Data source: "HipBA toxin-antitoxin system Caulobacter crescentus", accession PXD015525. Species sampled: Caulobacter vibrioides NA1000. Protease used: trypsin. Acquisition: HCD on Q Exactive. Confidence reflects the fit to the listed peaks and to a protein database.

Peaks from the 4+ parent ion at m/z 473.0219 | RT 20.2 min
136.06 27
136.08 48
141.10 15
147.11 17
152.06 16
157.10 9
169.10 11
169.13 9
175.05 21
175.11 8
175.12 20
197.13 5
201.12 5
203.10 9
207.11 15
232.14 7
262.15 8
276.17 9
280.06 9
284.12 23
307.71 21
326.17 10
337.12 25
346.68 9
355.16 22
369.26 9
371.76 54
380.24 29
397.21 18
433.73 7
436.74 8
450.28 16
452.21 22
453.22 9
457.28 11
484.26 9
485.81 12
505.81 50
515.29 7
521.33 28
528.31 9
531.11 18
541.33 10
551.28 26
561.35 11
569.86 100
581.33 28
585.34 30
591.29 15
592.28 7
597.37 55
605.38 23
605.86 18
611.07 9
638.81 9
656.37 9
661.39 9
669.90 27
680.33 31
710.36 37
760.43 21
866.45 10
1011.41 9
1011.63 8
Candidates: {"APADPVEAPAIDARLVRK": "secure"}
Elemental formula: C83H141N25O25
Calculated monoisotopic mass: 1888.0530 Da
Error: +2.9 ppm
Explained intensity: 39%
Bonds covered: 10 of 17
Protein's organism: Caulobacter vibrioides
Measured neutral mass: 1888.058 Da
Order not fixed by the main ion series: A1-P2, A3-D4, I11-D12, A13-R17
Fragment matches: 569.86: y10++ | 371.76: y6++ | 680.33: b7 | 380.24: y10+++ | 521.33: y9++ | 669.90: y12++ | 551.28: b6 | 284.12: int. PAD | 452.21: b5 | 355.16: b4 | 397.21: int. PVEA | 147.11: y1 | 141.10: a2 | 485.81: y8++ | 169.10: b2 | 561.35: y10-NH3++ | 326.17: int. PVE | 369.26: int. RLV